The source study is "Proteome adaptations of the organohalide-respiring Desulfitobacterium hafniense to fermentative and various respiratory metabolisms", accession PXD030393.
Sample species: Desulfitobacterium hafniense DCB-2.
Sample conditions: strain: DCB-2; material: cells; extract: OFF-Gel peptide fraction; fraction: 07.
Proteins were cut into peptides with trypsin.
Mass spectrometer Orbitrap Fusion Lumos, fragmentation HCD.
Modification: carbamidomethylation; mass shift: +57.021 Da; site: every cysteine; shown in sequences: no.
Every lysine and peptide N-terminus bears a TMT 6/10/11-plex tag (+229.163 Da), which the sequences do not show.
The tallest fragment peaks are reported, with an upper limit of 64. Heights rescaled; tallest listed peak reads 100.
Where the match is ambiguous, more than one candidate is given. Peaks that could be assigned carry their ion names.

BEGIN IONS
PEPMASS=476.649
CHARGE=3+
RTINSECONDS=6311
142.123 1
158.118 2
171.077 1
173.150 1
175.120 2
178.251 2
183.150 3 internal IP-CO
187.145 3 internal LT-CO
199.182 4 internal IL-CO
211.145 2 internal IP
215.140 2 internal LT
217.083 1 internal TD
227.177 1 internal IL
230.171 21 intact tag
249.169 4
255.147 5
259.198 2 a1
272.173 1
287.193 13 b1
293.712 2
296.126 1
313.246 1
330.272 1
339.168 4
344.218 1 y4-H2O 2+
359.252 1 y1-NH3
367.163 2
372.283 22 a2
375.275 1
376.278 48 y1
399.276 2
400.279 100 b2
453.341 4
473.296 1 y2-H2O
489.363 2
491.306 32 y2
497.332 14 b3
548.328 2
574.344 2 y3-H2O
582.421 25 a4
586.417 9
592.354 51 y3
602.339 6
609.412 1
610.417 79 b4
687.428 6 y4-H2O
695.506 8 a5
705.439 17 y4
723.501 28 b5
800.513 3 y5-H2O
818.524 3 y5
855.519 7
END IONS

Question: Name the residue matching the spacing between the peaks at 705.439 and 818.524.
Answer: The gap comes to 113.085. The residue that fits is leucine or isoleucine (L/I), residue mass 113.084.

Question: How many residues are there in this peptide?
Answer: 9 residues.

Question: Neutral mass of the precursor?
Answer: Neutral mass: 1426.925 Da; formula: (m/z − 1.00728) × 3.

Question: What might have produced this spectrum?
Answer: {"GIPILLTDK": 0.99}

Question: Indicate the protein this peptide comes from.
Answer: Ig domain protein group 2 domain protein (Dhaf_4476, B8FWI0), residues 424 to 432.